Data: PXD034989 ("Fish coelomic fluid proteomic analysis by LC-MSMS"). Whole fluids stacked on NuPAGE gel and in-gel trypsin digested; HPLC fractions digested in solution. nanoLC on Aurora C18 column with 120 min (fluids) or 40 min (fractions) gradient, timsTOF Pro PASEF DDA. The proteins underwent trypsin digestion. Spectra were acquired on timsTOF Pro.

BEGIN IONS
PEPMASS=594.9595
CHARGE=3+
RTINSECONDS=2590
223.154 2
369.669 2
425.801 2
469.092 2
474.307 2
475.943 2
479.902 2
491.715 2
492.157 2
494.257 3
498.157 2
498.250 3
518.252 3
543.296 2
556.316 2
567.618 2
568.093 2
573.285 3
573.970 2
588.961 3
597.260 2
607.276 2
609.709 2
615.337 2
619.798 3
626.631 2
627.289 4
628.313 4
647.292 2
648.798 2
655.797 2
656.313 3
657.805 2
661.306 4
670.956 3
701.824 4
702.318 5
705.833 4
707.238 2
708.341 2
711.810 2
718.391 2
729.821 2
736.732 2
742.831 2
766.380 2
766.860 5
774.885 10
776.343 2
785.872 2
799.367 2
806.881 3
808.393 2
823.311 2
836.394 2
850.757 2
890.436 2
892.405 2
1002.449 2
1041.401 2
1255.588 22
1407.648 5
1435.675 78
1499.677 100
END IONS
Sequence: GLLPM[Oxidation]PRPEEEEVDR (0.99)
Mods: oxidation on M5; Matched intensity: 67%; Precursor neutral mass: 1781.857 Da; Order taken from the database: G1-L2, P6-R7, P8-E9, E12-R15
Fragment annotation:
498.250 int PM[Oxidation]PR
518.252 y(4)
588.961 parent-H2O+++
619.798 y(10)-NH3++
647.292 y(5)
701.824 y(11)++
774.885 y(13)-CH4SO++
776.343 y(6)
806.881 y(13)++
1002.449 y(8)
1255.588 y(10)
1435.675 y(12)-CH4SO
1499.677 y(12)